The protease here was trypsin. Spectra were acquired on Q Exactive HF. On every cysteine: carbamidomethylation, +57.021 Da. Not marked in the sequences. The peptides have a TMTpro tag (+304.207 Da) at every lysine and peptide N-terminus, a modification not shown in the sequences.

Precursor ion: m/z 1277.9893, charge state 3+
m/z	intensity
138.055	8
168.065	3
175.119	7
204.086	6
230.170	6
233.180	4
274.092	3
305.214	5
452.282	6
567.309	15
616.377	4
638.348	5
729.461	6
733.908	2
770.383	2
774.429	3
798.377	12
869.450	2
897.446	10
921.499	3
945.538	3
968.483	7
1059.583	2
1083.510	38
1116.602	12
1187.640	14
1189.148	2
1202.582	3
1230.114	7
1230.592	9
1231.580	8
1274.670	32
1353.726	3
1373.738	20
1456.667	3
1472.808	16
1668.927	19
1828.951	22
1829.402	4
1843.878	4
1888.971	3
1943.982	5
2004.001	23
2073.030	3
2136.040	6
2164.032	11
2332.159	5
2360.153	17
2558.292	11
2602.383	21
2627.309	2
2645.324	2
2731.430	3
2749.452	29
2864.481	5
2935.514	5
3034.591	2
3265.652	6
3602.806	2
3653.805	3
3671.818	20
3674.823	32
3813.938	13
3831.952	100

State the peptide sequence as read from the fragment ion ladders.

The precursor, m/z 1277.9893 with charge state 3+, has neutral mass 3830.946 Da.

y ions in order from the C-terminus, measured from water plus a proton (19.018):
y1 175.119: +156.101 = R
y 616.377: +441.258 = a stretch that the mass alone does not identify
y 729.461: +113.084 = L/I
y 945.538: +216.077 = a gap that may be D + T, or E + S (this step gives no order)
y 1059.583: +114.045 = N
y 1116.602: +57.019 = G
y 1187.640: +71.038 = A
y 1274.670: +87.030 = S
y 1373.738: +99.068 = V
y 1472.808: +99.070 = V
y 1668.927: +196.119 = a gap that may be P + V (this step gives no order)
y 1828.951: +160.024 = C(+57.02)
y 1943.982: +115.031 = D
y 2602.383: +658.401 = a stretch that the mass alone does not identify
y 2749.452: +147.069 = F
y 2864.481: +115.029 = D
y 2935.514: +71.033 = A
y 3034.591: +99.077 = V
y 3265.652: +231.061 = a gap that may be A + C(+57.02) (this step gives no order)
Between the last y ion and the whole peptide (MH+): 566.30 = a gap that may be D + F, or M + M, after taking off the terminal +304.21 (this step gives no order)

Starting from a proton (1.007), the b series reads from the N-terminus:
b1 452.282: +451.275 = F with the terminal +304.21
b2 567.309: +115.027 = D
b3 638.348: +71.039 = A
b4 798.377: +160.029 = C(+57.02)
b5 897.446: +99.069 = V
b6 968.483: +71.037 = A
b7 1083.510: +115.027 = D
b 1456.667: +373.157 = a stretch that the mass alone does not identify
b 1888.971: +432.304 = K(+304.21)
b 2004.001: +115.030 = D
b 2164.032: +160.031 = C(+57.02)
b 2360.153: +196.121 = a gap that may be P + V (this step gives no order)
b 2558.292: +198.139 = a gap consistent with V + V
b 2645.324: +87.032 = S

Across the two ladders, b 1456.667 to the complement of y 2602.383: 226.09 = a gap that may be E + P (this step gives no order)

These steps get as far as FDACVADF<gap 226.09>KDC<gap 196.121>VVSAGN<gap 216.077>L<gap 441.258>R, leaving the gaps open. Any L could be I.

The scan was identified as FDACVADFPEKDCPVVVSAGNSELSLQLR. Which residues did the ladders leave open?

PE accounts for the 226.09 gap (calc. 226.095).
PV accounts for the 196.121 gap (calc. 196.121).
SE accounts for the 216.077 gap (calc. 216.075).
SLQL accounts for the 441.258 gap (calc. 441.259).
Peptide mass: 3830.947 Da (calculated).

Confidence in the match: 99%
Peak identities: y1 (175.119), intact tag (305.214), b1 (452.282), b2 (567.309), y5 (616.377), b3 (638.348), y6 (729.461), a4 (770.383), int(PEKD) (774.429), b4 (798.377), a5 (869.450), b5 (897.446), y8 (945.538), b6 (968.483), y9 (1059.583), b7 (1083.510), y10 (1116.602), y11 (1187.640), b16(2+) (1230.114), y12 (1274.670), y13 (1373.738), b10 (1456.667), y14 (1472.808), y16 (1668.927), y17 (1828.951), b11 (1888.971), y18 (1943.982), b12 (2004.001), a13 (2136.040), b13 (2164.032), a15 (2332.159), b15 (2360.153), b17 (2558.292), y21 (2602.383), b18-H2O (2627.309), b18 (2645.324), y22-H2O (2731.430), y22 (2749.452), y23 (2864.481), y24 (2935.514), y25 (3034.591), y27 (3265.652), precursor (3831.952)